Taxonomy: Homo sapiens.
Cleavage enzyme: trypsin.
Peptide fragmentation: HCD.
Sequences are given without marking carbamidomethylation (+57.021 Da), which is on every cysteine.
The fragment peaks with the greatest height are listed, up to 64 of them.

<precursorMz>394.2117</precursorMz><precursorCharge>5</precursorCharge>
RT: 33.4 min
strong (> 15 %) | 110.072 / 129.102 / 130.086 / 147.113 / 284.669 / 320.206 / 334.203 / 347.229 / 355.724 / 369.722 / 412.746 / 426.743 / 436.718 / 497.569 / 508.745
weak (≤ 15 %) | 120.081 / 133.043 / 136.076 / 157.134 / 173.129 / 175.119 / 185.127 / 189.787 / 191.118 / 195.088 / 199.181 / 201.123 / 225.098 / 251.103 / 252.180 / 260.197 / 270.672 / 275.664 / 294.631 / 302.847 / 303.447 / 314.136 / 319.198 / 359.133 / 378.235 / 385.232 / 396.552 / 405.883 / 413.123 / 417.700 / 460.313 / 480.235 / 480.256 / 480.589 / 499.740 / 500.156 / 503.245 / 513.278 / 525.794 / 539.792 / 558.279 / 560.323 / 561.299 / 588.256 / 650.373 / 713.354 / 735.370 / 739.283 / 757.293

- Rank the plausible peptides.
  - RRAPSVANVGSHCDLSLK | 99%

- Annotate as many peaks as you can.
  426.743 b8²⁺, 369.722 b7²⁺, 334.203 b6²⁺, 508.745 y9²⁺, 110.072 H immonium, 147.113 y1, 284.669 b5²⁺, 130.086 y1-NH3, 436.718 y7²⁺, 129.102 y1-H2O, 347.229 y3, 735.370 y6, 260.197 y2, 173.129 internal-LS-CO, 480.235 y8²⁺, 539.792 b11-NH3²⁺, 503.245 b14³⁺, 413.123 internal-HCD, 225.098 internal-SH, 460.313 y4, 558.279 y10²⁺, 275.664 b5-H2O²⁺, 201.123 internal-LS, 499.740 y9-H2O²⁺, 650.373 b6-NH3, 500.156 internal-SHCD, 133.043 C(cam) immonium

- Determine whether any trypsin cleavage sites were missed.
  Cleavage did not occur after R1 and R2; the total is 2.